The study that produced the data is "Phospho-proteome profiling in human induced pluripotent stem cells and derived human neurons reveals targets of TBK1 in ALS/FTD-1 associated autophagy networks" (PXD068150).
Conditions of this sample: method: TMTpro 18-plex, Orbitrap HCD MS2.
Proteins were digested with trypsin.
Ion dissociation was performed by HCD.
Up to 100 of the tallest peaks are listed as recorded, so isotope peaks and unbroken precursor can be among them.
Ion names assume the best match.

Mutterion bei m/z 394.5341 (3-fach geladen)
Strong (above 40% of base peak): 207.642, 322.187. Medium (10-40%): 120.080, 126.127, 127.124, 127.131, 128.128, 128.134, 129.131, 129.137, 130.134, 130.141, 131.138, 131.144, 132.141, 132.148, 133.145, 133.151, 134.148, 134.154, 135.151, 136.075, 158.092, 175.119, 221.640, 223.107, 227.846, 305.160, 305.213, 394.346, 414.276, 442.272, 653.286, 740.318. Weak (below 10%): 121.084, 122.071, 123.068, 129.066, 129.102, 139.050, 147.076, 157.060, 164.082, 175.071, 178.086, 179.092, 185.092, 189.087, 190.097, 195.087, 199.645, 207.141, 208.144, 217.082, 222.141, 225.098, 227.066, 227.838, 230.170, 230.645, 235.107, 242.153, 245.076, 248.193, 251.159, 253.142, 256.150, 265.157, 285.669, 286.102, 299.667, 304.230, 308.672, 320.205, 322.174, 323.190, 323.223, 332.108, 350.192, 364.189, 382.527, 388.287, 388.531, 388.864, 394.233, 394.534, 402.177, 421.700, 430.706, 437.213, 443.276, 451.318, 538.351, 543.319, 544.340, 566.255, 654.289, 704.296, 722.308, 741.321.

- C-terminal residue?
  R = arginine.

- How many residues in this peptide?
  It contains 7 residues.

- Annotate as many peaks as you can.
  120.080 is imm. F, 121.084 is imm. F iso1, 126.127 is reporter ion, 127.124 is reporter ion, 127.131 is reporter ion, 128.128 is reporter ion, 128.134 is reporter ion, 129.131 is reporter ion, 129.137 is reporter ion, 130.134 is reporter ion, 130.141 is reporter ion, 131.138 is reporter ion, 131.144 is reporter ion, 132.141 is reporter ion, 132.148 is reporter ion, 133.145 is reporter ion, 133.151 is reporter ion, 134.148 is reporter ion, 134.154 is reporter ion, 135.151 is reporter ion, 147.076 is int SS-CO, 157.060 is int SS-H2O, 158.092 is y1-NH3, 175.071 is int SS, 175.119 is y1, 189.087 is int SE-CO, 217.082 is int SE, 221.640 is b1 2+, 222.141 is b1 2+ iso1, 227.066 is int ED-H2O, 245.076 is int ED, 256.150 is b2-H2O 2+, 265.157 is b2 2+, 299.667 is b3-H2O 2+, 305.160 is y2-NH3, 305.213 is intact tag, 308.672 is b3 2+, 322.187 is y2, 323.190 is y2 iso1, 332.108 is int SED, 364.189 is b4-H2O 2+, 388.531 is precursor-H2O 3+, 388.864 is precursor-H2O 3+ iso1, 394.534 is precursor 3+, 414.276 is a1, 421.700 is b5-H2O 2+, 430.706 is b5 2+, 437.213 is y3, 442.272 is b1, 443.276 is b1 iso1, 566.255 is y4, 653.286 is y5, 654.289 is y5 iso1, 722.308 is y6-H2O, 740.318 is y6, 741.321 is y6 iso1

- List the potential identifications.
  (tmtpro)-HSSEDFR, probability 0.99

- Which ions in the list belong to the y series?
  y1, y2, y3, y4, y5 and y6.

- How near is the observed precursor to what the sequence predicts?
  Computed m/z 394.5339, giving +0.6 ppm error.